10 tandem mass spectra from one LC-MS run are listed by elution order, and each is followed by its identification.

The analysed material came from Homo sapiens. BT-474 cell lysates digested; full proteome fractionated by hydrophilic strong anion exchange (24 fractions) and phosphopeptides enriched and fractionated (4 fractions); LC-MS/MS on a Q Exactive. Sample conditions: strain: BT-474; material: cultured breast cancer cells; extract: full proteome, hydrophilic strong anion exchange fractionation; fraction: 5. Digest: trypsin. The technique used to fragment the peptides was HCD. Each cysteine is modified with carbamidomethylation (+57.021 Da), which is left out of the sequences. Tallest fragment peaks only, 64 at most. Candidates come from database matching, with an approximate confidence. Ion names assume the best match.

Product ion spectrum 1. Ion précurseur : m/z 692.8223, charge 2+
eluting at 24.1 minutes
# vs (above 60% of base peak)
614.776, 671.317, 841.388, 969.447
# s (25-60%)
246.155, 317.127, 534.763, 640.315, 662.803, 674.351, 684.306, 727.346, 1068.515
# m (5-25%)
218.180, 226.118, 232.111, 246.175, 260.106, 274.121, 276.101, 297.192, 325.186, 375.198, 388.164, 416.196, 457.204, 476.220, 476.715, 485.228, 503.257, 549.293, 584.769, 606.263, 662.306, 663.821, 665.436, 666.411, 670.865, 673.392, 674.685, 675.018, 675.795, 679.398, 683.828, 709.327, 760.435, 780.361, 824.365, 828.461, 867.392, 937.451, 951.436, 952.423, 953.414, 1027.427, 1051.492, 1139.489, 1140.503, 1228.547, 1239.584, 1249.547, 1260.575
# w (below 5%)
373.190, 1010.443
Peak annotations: 232.111 [CV-CO internal], 246.155 [y2], 260.106 [CV internal], 317.127 [b2], 375.198 [y3], 388.164 [CVQ internal], 416.196 [b3], 476.220 [y8-H2O++], 476.715 [y8-NH3++], 485.228 [y8++], 503.257 [y4], 534.763 [y9++], 606.263 [y10-NH3++], 614.776 [y10++], 640.315 [y5], 684.306 [parent-NH3++], 727.346 [y6], 824.365 [y7-NH3], 841.388 [y7], 951.436 [y8-H2O], 952.423 [y8-NH3], 969.447 [y8], 1010.443 [b8], 1051.492 [y9-NH3], 1068.515 [y9], 1139.489 [b9], 1228.547 [y10]
Proposed sequence: [Carbamyl]-LCVQNSHQEAR (0.99)
Formula: C54H89N21O20S
Share of listed intensity explained: 56%
Backbone bonds with an ion: 9 of 10
From protein: Cleavage stimulation factor subunit 2 tau variant (CSTF2T, Q9H0L4)
Observed mass: 1383.630 Da
Residues the ladder does not order: A10-R11

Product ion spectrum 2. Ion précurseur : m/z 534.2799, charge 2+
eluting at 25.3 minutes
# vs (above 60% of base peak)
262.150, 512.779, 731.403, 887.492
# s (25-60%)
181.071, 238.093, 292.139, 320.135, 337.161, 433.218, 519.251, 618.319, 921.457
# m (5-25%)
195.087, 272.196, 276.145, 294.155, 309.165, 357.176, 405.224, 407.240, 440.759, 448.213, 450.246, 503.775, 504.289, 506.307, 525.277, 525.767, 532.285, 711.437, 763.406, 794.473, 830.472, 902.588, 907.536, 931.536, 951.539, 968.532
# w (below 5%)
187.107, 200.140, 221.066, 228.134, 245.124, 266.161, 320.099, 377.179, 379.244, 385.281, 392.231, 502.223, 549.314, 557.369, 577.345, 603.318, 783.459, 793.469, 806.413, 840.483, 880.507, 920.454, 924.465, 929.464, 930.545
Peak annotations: 181.071 [b1], 238.093 [b2], 245.124 [y2-NH3], 262.150 [y2], 309.165 [a3], 337.161 [b3], 357.176 [VAAD internal], 377.179 [y3], 448.213 [y4], 450.246 [b4], 502.223 [y5-NH3], 519.251 [y5], 525.277 [parent-H2O++], 525.767 [parent-NH3++], 549.314 [b5], 618.319 [y6], 731.403 [y7], 806.413 [b8], 830.472 [y8], 887.492 [y9]
Proposed sequence: [Carbamyl]-HGVIVAADSR (0.99)
Formula: C44H74N16O15
Share of listed intensity explained: 55%
Backbone bonds with an ion: 8 of 9
From protein: Proteasome subunit beta type-5 (PSMB5, P28074)
Observed mass: 1066.545 Da
Residues the ladder does not order: S9-R10

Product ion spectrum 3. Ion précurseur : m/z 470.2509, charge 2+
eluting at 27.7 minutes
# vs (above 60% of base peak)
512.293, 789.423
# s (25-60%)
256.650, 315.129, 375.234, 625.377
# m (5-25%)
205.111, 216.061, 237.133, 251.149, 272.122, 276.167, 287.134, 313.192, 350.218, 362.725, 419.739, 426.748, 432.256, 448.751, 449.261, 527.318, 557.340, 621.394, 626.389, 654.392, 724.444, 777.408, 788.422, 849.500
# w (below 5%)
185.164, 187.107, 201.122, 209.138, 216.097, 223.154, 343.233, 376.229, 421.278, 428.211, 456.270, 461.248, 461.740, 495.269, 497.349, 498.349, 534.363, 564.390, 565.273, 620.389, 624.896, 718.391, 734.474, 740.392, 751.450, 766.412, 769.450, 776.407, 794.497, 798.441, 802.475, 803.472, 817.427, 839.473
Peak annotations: 201.122 [VT internal], 209.138 [HV-CO internal], 216.061 [b2], 223.154 [IH-CO internal], 237.133 [HV internal], 251.149 [IH internal], 256.650 [y4++], 276.167 [y2], 287.134 [a3], 313.192 [y5++], 315.129 [b3], 350.218 [VIH internal], 362.725 [y6++], 375.234 [y3], 428.211 [b4], 461.248 [parent-H2O++], 461.740 [parent-NH3++], 495.269 [y4-NH3], 512.293 [y4], 565.273 [b5], 625.377 [y5], 724.444 [y6], 839.473 [y7]
Proposed sequence: [Carbamyl]-GDVIHVTR (0.99)
Formula: C39H66N14O13
Share of listed intensity explained: 52%
Backbone bonds with an ion: 6 of 7
From protein: Rho guanine nucleotide exchange factor 7 (ARHGEF7, Q14155)
Observed mass: 938.487 Da
Residues the ladder does not order: T7-R8

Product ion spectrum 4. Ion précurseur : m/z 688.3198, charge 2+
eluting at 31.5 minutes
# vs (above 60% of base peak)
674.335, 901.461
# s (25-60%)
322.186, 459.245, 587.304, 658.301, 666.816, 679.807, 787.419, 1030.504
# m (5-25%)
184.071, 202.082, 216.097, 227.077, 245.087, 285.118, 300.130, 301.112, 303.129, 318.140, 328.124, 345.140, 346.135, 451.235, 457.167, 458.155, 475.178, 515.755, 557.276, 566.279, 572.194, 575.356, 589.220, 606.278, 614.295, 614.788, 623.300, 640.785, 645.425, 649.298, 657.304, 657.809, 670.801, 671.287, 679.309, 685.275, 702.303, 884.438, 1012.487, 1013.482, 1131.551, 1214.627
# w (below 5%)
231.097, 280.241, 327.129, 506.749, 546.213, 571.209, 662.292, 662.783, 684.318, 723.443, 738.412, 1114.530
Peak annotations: 216.097 [NT internal], 227.077 [b2-H2O], 231.097 [TE internal], 245.087 [b2], 318.140 [a3], 322.186 [y2], 327.129 [NTE-H2O internal], 328.124 [b3-H2O], 345.140 [NTE internal], 346.135 [b3], 451.235 [y7++], 457.167 [b4-H2O], 458.155 [b4-NH3], 459.245 [y3], 475.178 [b4], 506.749 [y8-H2O++], 515.755 [y8++], 557.276 [y9-H2O++], 566.279 [y9++], 571.209 [b5-H2O], 572.194 [b5-NH3], 587.304 [y4], 589.220 [b5], 614.295 [y10-H2O++], 614.788 [y10-NH3++], 623.300 [y10++], 657.304 [y5-NH3], 674.335 [y5], 679.309 [parent-H2O++], 679.807 [parent-NH3++], 685.275 [b6-NH3], 702.303 [b6], 787.419 [y6], 884.438 [y7-NH3], 901.461 [y7], 1012.487 [y8-H2O], 1013.482 [y8-NH3], 1030.504 [y8], 1114.530 [y9-NH3], 1131.551 [y9]
Proposed sequence: [Carbamyl]-SNTENLSQHFR (0.99)
Formula: C56H86N20O21
Share of listed intensity explained: 76%
Backbone bonds with an ion: 9 of 10
From protein: LIM domain and actin-binding protein 1 (LIMA1, Q9UHB6)
Observed mass: 1374.625 Da
Residues the ladder does not order: F10-R11

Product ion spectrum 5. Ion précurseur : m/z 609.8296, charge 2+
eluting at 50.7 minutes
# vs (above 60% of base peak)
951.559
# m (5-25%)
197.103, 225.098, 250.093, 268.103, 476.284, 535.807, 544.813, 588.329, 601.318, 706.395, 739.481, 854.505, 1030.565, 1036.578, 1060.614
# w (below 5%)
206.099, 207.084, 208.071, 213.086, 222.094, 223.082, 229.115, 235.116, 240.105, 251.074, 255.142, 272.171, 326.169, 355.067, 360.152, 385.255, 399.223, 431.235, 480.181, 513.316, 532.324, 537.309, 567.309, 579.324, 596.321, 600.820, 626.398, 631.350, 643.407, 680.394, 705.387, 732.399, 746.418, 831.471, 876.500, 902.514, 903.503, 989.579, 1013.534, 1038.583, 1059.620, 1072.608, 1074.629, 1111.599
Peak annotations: 213.086 [PD internal], 250.093 [b2-H2O], 255.142 [y2-NH3], 268.103 [b2], 272.171 [y2], 326.169 [PDL internal], 385.255 [y3], 476.284 [y8++], 480.181 [b4], 513.316 [y4], 535.807 [y9-H2O++], 544.813 [y9++], 567.309 [PDLLQ internal], 601.318 [parent-NH3++], 626.398 [y5], 680.394 [PDLLQL internal], 739.481 [y6], 854.505 [y7], 951.559 [y8]
Proposed sequence: [Carbamyl]-SHPDLLQLPR (0.99)
Formula: C53H87N17O16
Share of listed intensity explained: 59%
Backbone bonds with an ion: 8 of 9
From protein: Inverted formin-2 (INF2, Q27J81)
Observed mass: 1217.645 Da
Residues the ladder does not order: P9-R10

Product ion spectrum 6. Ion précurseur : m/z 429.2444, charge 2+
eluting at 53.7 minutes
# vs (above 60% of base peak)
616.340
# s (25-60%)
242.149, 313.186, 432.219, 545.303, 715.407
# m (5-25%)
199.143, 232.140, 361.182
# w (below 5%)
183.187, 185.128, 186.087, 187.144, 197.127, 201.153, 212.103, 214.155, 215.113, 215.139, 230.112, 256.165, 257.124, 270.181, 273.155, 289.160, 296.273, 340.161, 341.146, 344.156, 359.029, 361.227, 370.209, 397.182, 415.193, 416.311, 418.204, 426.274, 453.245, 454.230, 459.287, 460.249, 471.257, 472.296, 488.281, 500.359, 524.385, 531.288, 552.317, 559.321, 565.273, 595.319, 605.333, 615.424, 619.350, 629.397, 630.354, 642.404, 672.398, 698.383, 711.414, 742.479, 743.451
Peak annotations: 185.128 [AL internal], 214.155 [a2], 215.113 [y2-NH3], 232.140 [y2], 242.149 [b2], 256.165 [ALA internal], 273.155 [y5++], 313.186 [b3], 344.156 [y3-NH3], 361.182 [y3], 415.193 [y4-NH3], 426.274 [b4], 432.219 [y4], 545.303 [y5], 616.340 [y6], 698.383 [y7-NH3], 715.407 [y7]
Proposed sequence: [Carbamyl]-VVALAEGR (0.99)
Formula: C36H64N12O12
Share of listed intensity explained: 80%
Backbone bonds with an ion: 6 of 7
From protein: ADP-ribosylation factor GTPase-activating protein 1 (ARFGAP1, Q8N6T3)
Observed mass: 856.474 Da
Residues the ladder does not order: G7-R8

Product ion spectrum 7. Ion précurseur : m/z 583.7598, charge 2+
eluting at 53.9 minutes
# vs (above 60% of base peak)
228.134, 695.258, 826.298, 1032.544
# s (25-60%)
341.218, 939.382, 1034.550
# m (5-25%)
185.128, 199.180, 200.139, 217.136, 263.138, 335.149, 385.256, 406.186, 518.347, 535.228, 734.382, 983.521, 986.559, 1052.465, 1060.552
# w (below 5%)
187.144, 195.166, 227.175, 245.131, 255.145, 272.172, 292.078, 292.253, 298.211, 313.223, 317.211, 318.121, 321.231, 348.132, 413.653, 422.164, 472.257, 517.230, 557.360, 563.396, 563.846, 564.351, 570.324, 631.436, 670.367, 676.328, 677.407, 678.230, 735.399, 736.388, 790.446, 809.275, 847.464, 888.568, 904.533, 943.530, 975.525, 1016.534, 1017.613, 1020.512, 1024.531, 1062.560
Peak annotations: 199.180 [LL-CO internal], 200.139 [a2], 217.136 [LM-CO internal], 227.175 [LL internal], 228.134 [b2], 245.131 [LM internal], 292.078 [MC internal], 313.223 [a3], 318.121 [y2-NH3], 335.149 [y2], 341.218 [b3], 348.132 [y5++], 406.186 [y3], 413.653 [y6++], 472.257 [b4], 535.228 [y4], 678.230 [y5-NH3], 695.258 [y5], 809.275 [y6-NH3], 826.298 [y6], 939.382 [y7], 1052.465 [y8]
Proposed sequence: [Carbamyl]-ALLMCEACR (0.99)
Formula: C45H79N15O15S3
Share of listed intensity explained: 57%
Backbone bonds with an ion: 7 of 8
From protein: Replication factor C subunit 3 (RFC3, P40938)
Observed mass: 1165.505 Da
Residues the ladder does not order: C8-R9

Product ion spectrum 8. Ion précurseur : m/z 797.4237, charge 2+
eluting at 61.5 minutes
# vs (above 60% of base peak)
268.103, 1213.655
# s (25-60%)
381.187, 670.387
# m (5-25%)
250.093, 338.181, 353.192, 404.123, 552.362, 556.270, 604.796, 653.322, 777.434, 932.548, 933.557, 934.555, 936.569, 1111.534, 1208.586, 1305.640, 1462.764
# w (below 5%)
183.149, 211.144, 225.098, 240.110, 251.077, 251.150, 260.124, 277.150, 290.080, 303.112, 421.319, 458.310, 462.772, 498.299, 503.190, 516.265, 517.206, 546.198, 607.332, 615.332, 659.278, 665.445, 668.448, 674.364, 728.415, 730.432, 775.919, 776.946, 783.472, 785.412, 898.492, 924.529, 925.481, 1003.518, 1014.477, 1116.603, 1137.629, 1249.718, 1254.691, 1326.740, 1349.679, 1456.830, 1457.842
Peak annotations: 183.149 [IP-CO internal], 211.144 [IP internal], 240.110 [a2], 250.093 [b2-H2O], 251.150 [HI internal], 268.103 [b2], 353.192 [a3], 381.187 [b3], 607.332 [y11++], 670.387 [y6], 785.412 [y7], 1003.518 [y9], 1116.603 [y10], 1213.655 [y11], 1326.740 [y12]
Proposed sequence: [Carbamyl]-SHIPLAFDPTSIPR (0.90)
Formula: C72H112N20O21
Share of listed intensity explained: 54%
Backbone bonds with an ion: 6 of 13
From protein: Nuclear receptor corepressor 2 (NCOR2, Q9Y618)
Observed mass: 1592.833 Da
Residues the ladder does not order: S1-H2, A6-F7, P9-R14

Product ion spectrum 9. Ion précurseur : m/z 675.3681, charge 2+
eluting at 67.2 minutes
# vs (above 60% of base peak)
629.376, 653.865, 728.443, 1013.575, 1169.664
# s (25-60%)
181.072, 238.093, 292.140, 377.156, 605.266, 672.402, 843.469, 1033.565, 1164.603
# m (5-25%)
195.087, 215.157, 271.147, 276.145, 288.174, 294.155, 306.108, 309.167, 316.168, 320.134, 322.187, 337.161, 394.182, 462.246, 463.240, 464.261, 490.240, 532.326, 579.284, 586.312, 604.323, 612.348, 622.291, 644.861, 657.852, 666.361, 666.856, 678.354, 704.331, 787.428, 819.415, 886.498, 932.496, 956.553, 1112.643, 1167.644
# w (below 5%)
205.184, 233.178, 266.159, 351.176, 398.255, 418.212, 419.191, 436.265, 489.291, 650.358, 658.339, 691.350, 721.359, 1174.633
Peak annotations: 181.072 [b1], 238.093 [b2], 309.167 [a3], 322.187 [y2], 337.161 [b3], 394.182 [b4], 532.326 [y4], 612.348 [y5-NH3], 622.291 [b6], 629.376 [y5], 666.361 [parent-H2O++], 666.856 [parent-NH3++], 721.359 [b7], 728.443 [y6], 843.469 [y7], 956.553 [y8], 1013.575 [y9], 1112.643 [y10], 1169.664 [y11]
Proposed sequence: [Carbamyl]-HGVGLDVPPIFR (0.99)
Formula: C62H96N18O16
Share of listed intensity explained: 50%
Backbone bonds with an ion: 9 of 11
From protein: Schlafen family member 5 (SLFN5, Q08AF3)
Observed mass: 1348.722 Da
Residues the ladder does not order: P9-I10, F11-R12

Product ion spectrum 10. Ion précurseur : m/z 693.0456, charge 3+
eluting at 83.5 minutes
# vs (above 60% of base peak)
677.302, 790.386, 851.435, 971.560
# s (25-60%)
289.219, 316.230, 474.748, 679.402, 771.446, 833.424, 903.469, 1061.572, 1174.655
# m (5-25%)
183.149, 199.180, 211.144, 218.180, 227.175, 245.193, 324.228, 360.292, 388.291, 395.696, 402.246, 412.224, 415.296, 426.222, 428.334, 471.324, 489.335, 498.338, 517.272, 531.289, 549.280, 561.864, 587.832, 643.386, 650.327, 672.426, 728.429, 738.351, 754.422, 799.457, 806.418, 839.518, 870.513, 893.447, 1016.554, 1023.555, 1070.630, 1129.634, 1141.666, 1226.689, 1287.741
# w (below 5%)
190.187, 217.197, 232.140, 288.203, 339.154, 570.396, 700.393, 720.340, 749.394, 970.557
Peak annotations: 183.149 [LP-CO internal], 199.180 [LL-CO internal], 211.144 [LP internal], 227.175 [LL internal], 288.203 [y2], 324.228 [LPL internal], 339.154 [y5++], 395.696 [y6++], 402.246 [y3], 426.222 [b7++], 474.748 [b8++], 517.272 [y4], 531.289 [b9++], 587.832 [b10++], 677.302 [y5], 720.340 [b6-H2O], 738.351 [b6], 790.386 [y6], 833.424 [b7-H2O], 851.435 [b7], 903.469 [y7], 1016.554 [y8], 1061.572 [b9], 1129.634 [y9], 1174.655 [b10], 1226.689 [y10], 1287.741 [b11]
Proposed sequence: [Carbamyl]-TQLQHSLPLLLICDNLR (0.99)
Formula: C90H153N27O27S
Share of listed intensity explained: 59%
Backbone bonds with an ion: 10 of 16
From protein: rRNA methyltransferase 3, mitochondrial (MRM3, Q9HC36)
Observed mass: 2076.115 Da
Residues the ladder does not order: T1-S6, L16-R17